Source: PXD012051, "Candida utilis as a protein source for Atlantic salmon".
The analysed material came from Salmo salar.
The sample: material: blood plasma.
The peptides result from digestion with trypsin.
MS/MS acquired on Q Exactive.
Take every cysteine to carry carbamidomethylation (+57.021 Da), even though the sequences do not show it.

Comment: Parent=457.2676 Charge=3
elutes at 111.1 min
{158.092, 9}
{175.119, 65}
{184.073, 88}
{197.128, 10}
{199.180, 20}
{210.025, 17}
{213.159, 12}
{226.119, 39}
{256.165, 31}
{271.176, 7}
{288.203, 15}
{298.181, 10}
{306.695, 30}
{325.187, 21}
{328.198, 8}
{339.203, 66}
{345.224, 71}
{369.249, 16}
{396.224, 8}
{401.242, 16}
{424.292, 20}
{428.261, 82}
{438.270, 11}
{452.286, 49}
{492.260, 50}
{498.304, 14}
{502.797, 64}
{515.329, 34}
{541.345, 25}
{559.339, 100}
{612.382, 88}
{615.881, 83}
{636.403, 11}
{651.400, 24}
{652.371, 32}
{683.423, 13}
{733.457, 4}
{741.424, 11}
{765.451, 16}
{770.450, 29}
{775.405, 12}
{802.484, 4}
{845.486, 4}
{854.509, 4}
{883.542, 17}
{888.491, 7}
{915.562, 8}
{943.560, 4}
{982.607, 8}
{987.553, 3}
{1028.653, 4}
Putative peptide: IPQLIAEIM[Oxidation]GLR [secure, 99%]
Monoisotopic mass: 1368.7799 Da
Precursor mass error: +0.8 ppm
Bond coverage: 8 of 11
Source protein: Leucine-rich repeat-containing protein DDB_G0290503 isoform X1 (LOC106569441, A0ABM3CUI0)
Organism: Salmo salar
Measured neutral mass: 1368.781 Da
Order not shown by the fragments: I1-Q3, I5-A6
Peak assignments:
175.119 → y1
288.203 → y2
345.224 → y3
492.260 → y4
339.203 → b3
452.286 → b4
636.403 → b6
765.451 → b7
158.092 → y1-NH3
271.176 → y2-NH3
328.198 → y3-NH3
428.261 → y4-CH4SO
541.345 → y5-CH4SO
741.424 → y7-CH4SO
854.509 → y8-CH4SO
424.292 → a4
652.371 → PQLIAE internal